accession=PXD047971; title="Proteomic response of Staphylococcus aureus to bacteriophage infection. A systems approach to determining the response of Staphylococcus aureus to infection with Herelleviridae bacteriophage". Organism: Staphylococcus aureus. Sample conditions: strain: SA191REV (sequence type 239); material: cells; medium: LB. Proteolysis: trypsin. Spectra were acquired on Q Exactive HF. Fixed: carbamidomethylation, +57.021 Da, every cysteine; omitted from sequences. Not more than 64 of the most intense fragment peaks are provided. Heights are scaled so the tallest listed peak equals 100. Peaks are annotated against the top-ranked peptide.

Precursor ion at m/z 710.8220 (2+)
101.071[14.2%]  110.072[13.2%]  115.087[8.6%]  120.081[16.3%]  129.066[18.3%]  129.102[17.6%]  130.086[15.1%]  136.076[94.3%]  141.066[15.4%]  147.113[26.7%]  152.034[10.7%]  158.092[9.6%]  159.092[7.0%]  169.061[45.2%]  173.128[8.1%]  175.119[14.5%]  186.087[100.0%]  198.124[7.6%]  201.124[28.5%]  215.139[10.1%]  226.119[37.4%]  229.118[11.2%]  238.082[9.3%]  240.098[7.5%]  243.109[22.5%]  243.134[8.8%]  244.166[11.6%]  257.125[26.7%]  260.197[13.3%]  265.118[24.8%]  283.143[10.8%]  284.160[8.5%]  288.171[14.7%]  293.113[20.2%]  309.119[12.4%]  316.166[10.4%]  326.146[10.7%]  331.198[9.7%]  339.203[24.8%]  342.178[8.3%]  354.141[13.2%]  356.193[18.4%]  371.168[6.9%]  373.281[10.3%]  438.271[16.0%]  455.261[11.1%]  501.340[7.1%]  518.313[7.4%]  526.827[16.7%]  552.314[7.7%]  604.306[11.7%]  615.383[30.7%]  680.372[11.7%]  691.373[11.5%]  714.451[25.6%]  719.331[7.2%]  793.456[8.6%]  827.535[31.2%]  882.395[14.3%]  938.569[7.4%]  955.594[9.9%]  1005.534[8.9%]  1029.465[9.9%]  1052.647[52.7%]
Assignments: y1+ +R = 175.119, y5+ = 604.306, y6+ +D = 719.331, y7+ +Y = 882.395, y8+ +F = 1029.465, b2+ +DL = 229.118, y1-NH3+ = 158.092, a2+ = 201.124, immonium F = 120.081, immonium Y = 136.076
Assignment: DLYFYDNESVR (firm)
Modifications: none | Precursor mass error: -0.9 ppm | Matched intensity: 19% | Backbone bonds with an ion: 6 of 10 | Protein match: Helix-turn-helix domain-containing protein (G6Y24_09610, A0A0C6EXP0) | Residues the ladder does not order: D1-L2, N7-V10